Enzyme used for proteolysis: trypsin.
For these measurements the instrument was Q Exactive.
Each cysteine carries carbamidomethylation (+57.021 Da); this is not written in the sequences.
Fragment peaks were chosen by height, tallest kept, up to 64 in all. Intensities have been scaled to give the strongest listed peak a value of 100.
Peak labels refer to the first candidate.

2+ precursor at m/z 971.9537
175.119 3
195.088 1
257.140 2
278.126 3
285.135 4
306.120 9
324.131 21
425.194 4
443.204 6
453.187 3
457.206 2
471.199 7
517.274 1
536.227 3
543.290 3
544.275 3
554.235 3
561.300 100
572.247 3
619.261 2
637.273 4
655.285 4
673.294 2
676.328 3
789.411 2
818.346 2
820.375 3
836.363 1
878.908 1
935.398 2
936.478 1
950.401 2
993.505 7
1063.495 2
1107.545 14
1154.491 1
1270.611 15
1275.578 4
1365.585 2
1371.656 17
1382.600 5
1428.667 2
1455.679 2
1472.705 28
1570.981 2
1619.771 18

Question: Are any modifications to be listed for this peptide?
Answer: Negative.

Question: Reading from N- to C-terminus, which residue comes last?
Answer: Arginine, i.e. R.

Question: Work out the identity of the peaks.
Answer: 175.119: y1 +R, 561.300: y5, 676.328: y6 +D, 789.411: y7 +L, 936.478: y8 +F, 993.505: y9 +G, 1107.545: y10 +N, 1270.611: y11 +Y, 1371.656: y12 +T, 1472.705: y13 +T, 1619.771: y14 +F, 324.131: b3 +EGH, 471.199: b4 +F, 572.247: b5 +T, 673.294: b6 +T, 836.363: b7 +Y, 950.401: b8 +N, 1154.491: b10 +GF, 1382.600: b12 +LD, 543.290: y5-18, 544.275: y5-17, 1455.679: y13-17, 306.120: b3-18, 453.187: b4-18, 554.235: b5-18, 655.285: b6-18, 818.346: b7-18, 1365.585: b12-17, 443.204: a4, 195.088: internal GH, 257.140: internal HF-28, 285.135: internal HF

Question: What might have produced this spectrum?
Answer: EGHFTTYNGFLDPSTTR (confidence 0.99)